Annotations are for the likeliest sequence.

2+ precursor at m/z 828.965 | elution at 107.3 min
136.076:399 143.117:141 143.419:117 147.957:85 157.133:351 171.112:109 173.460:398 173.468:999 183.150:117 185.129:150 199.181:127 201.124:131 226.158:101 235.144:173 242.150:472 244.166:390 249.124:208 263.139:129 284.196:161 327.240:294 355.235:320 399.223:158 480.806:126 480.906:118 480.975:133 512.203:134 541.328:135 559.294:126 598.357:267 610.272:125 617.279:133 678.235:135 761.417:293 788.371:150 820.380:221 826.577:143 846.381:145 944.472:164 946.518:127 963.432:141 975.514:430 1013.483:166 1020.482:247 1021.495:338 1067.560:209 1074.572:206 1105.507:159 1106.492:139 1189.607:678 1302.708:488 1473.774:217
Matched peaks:
mz,ion
136.076,immonium Y
157.133,a2
185.129,b2
242.150,b3
244.166,y2
284.196,internal IGL
327.240,a4
355.235,b4
399.223,internal GLLD
541.328,y5
598.357,y6
761.417,y7
975.514,y9
1074.572,y10
1189.607,y11
1302.708,y12
Putative peptide: AIGLLDVDVYGPSIPK
Match probability: 0.99
Chemical formula: C77H125N17O23 | Intensity explained: 45% | Bonds covered: 10 of 15 | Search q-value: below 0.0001 | Precursor neutral mass: 1655.915 Da

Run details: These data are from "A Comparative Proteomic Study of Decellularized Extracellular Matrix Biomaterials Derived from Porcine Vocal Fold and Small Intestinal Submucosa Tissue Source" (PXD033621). Sampled organism(s): Sus scrofa. Experimental condition: material: vocal fold; treatment: decellularized. The digest was prepared with trypsin. The mass spectrometer was Orbitrap Fusion.